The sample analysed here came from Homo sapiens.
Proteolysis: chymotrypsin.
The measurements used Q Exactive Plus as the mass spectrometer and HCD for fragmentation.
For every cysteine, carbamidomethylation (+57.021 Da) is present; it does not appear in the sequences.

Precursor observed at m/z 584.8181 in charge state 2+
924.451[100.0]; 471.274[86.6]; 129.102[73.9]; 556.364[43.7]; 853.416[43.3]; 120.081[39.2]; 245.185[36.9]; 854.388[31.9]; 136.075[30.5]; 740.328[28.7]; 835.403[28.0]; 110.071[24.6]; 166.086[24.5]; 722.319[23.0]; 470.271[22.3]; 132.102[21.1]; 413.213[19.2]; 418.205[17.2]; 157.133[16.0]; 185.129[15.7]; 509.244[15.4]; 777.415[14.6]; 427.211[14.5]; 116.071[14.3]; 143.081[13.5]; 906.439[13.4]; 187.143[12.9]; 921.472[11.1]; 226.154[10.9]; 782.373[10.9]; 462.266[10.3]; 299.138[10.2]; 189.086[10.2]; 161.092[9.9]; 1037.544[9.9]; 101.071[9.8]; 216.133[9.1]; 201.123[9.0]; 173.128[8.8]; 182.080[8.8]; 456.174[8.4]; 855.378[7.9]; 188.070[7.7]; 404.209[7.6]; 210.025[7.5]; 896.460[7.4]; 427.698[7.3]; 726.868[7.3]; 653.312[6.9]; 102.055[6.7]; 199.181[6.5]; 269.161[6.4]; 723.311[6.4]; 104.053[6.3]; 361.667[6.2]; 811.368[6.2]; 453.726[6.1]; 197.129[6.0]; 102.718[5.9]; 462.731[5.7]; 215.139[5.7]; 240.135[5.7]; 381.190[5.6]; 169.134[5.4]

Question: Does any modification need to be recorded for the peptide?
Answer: None.

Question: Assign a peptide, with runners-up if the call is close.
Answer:
1. AATHQSGSLALL, 99%

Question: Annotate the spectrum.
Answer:
101.07 immonium Q
110.07 immonium H
132.10 y1
143.08 b2
216.13 a3
245.19 y2
361.67 b8-H2O²⁺
381.19 b4
418.21 b9-H2O²⁺
427.21 b9²⁺
453.73 b10-H2O²⁺
462.73 b10²⁺
509.24 b5
722.32 b8-H2O
723.31 b8-NH3
740.33 b8
835.40 b9-H2O
853.42 b9
896.46 a10
906.44 b10-H2O
924.45 b10
1037.54 b11

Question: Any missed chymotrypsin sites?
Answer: The number of missed sites is 2: after L9 and L11.

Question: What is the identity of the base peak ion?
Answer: That peak, m/z 924.451, is b10: the first 10 residues (AATHQSGSLA), charge 1+.